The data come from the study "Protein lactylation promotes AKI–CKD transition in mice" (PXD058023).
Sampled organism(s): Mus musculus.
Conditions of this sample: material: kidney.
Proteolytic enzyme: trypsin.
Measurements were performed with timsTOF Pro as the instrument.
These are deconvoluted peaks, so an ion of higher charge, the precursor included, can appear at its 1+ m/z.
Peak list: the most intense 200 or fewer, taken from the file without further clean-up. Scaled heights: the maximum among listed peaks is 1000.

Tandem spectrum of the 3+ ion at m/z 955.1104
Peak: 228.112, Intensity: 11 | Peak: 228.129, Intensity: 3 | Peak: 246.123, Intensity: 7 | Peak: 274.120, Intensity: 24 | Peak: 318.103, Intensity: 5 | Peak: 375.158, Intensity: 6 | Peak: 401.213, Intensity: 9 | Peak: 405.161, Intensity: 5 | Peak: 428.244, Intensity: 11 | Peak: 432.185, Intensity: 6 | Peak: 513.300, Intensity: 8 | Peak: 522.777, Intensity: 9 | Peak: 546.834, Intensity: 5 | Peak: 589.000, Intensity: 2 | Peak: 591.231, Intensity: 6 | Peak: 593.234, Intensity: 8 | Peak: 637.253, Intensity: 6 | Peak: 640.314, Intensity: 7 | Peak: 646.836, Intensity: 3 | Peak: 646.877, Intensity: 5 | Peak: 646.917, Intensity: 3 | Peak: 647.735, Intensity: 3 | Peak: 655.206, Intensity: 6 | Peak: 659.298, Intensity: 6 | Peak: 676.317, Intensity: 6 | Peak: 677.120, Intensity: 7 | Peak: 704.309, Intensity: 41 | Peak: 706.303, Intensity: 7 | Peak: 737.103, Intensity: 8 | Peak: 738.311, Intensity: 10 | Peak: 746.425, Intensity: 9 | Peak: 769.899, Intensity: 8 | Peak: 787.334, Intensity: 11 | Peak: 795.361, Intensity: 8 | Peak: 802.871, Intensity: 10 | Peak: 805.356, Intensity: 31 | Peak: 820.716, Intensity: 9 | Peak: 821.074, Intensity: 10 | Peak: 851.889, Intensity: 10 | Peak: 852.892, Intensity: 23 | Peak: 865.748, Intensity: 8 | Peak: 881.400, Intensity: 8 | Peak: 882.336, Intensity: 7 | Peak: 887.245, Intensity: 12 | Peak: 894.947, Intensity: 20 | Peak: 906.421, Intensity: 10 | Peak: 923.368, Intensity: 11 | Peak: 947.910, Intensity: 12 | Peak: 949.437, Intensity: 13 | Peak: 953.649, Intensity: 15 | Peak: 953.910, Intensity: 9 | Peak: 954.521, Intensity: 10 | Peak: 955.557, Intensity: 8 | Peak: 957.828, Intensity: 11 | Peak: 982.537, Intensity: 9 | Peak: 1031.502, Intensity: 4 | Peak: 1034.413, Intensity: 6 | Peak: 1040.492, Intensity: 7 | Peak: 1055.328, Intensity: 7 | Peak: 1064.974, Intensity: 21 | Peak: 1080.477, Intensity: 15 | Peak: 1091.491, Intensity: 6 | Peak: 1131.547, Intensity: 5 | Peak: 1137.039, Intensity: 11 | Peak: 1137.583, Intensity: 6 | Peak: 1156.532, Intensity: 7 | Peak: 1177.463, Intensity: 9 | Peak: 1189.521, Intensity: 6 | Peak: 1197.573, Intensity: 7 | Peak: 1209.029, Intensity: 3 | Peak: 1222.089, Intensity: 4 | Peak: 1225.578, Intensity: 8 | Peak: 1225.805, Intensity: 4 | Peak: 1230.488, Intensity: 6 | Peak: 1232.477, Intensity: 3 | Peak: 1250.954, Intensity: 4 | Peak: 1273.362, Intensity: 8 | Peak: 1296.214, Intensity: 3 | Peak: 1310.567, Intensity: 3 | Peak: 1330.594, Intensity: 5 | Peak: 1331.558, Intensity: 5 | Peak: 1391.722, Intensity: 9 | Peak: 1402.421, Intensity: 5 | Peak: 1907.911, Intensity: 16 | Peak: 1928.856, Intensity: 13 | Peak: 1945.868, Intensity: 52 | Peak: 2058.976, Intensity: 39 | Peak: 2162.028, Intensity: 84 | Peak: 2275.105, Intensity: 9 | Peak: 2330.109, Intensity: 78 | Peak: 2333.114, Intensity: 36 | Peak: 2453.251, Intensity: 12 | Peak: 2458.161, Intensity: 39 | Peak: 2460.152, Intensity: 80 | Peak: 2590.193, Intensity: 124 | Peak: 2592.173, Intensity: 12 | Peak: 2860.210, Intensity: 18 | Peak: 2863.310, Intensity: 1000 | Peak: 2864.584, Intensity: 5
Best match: SWMEGLTLQDYSEHC[+57.0215]K[+86.0368]HNESVVK
Match confidence: 30%
Observed mass: 2862.309 Da
Marked peaks:
- y13++, 851.889
- y15+, 1945.868
- y16+, 2058.976
- y18++, 1137.039
- y19+, 2330.109
- y21+, 2590.193
- b2+, 274.120
- b3+, 405.161
- b5+, 591.231
- b6+, 704.309
- b7+, 805.356
- y15-NH3+, 1928.856
- b7-H2O+, 787.334
- a2+, 246.123
- a6+, 676.317
- p-NH3+++, 949.437
- p+, 2863.310